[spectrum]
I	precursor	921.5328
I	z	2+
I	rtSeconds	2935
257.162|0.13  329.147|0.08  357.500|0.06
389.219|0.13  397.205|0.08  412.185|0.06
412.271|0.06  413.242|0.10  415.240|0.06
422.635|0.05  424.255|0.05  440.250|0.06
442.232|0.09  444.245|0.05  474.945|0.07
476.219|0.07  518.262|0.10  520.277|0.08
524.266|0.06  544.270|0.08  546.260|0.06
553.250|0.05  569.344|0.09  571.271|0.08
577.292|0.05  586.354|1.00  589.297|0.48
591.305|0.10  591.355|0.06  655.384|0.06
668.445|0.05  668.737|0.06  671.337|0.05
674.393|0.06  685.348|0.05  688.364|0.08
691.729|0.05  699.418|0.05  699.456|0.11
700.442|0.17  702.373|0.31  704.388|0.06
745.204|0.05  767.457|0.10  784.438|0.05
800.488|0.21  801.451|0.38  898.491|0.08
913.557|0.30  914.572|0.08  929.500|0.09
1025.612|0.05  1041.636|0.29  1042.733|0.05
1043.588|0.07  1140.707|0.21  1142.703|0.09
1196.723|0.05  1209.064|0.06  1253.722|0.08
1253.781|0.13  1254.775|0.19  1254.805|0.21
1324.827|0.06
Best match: IFQEALVQITLPTLQK
ID confidence: 0.90
PTMs: none; Chemical formula: C86H144N20O24; Error: -8.2 ppm; Explained intensity: 59%; Observed mass: 1841.051 Da
Peak identities: 586.354 is y5, 800.488 is y7, 913.557 is y8, 1041.636 is y9, 1140.707 is y10, 1253.781 is y11, 1324.827 is y12, 389.219 is b3, 518.262 is b4, 589.297 is b5, 702.373 is b6, 801.451 is b7, 929.500 is b8, 257.162 is y2-H2O, 685.348 is b6-NH3, 784.438 is b7-NH3, 329.147 is internal QEA, 413.242 is internal EALV, 440.250 is internal PTLQ, 442.232 is internal QEAL, 1254.775 is y11+i

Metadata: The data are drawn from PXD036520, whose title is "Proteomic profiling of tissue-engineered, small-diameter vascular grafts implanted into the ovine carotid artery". Sample organism: Ovis aries. Cleaved with trypsin. The spectra were recorded on timsTOF Pro.